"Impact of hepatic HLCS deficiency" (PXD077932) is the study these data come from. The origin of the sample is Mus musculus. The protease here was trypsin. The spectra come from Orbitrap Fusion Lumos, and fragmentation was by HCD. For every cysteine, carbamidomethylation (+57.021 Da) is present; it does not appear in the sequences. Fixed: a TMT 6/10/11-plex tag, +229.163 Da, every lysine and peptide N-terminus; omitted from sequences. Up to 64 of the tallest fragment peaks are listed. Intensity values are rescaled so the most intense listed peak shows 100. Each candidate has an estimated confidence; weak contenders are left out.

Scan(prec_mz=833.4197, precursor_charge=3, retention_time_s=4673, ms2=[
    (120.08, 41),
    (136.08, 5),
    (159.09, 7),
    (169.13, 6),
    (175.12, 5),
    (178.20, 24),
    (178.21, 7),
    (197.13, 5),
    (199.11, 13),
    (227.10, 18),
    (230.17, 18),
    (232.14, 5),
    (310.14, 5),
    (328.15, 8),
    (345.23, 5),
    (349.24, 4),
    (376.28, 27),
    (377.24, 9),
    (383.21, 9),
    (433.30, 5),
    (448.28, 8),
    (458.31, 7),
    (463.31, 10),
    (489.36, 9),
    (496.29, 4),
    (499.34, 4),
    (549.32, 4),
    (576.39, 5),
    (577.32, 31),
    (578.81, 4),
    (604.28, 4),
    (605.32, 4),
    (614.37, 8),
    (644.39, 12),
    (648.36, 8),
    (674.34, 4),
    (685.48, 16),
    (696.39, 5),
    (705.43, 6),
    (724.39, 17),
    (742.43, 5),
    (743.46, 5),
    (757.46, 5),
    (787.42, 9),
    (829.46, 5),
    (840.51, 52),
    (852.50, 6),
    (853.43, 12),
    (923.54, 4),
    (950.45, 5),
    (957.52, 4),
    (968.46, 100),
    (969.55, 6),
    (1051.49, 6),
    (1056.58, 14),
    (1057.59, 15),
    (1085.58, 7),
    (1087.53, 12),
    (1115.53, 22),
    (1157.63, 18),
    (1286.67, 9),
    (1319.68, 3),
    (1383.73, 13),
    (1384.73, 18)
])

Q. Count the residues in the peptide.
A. The peptide has 19 residues.

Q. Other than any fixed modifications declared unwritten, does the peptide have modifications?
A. No, none to report.

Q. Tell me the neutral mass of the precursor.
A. Neutral mass = 3 × (m/z − 1.00728) = 2497.237 Da.

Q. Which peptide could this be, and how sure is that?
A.
1. FAEFEDFPETSEPVWILGR 0.99

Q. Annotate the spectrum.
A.
968.46  b6
840.51  y7
120.08  imm(F)
577.32  b3
1115.53  b7
230.17  intact tag
1384.73  y12 isotope
1157.63  y10
227.10  internal-PE
724.39  b4
1057.59  y9 isotope
1056.58  y9
1383.73  y12
199.11  internal-PE-CO
644.39  y5
853.43  b5
1087.53  a7
377.24  b1
383.21  internal-PVW
1286.67  y11
328.15  internal-PET
448.28  b2
458.31  y4
159.09  imm(W)
169.13  internal-PV-CO
969.55  y8
345.23  y3
232.14  y2
175.12  y1
197.13  internal-PV
950.45  b6-H2O
743.46  y6
310.14  internal-PET-H2O
696.39  a4
496.29  internal-PVWI
549.32  a3
349.24  a1

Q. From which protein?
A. Cysteine protease ATG4B (Atg4b, Q8BGE6), residues 13 to 31.

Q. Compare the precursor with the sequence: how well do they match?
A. Theoretical m/z = 833.4196, thus error = +0.2 ppm.

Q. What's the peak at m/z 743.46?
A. Ion y6 is the peak at m/z 743.46: the last 6 residues (VWILGR), charge 1+.

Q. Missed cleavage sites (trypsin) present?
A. The peptide contains none.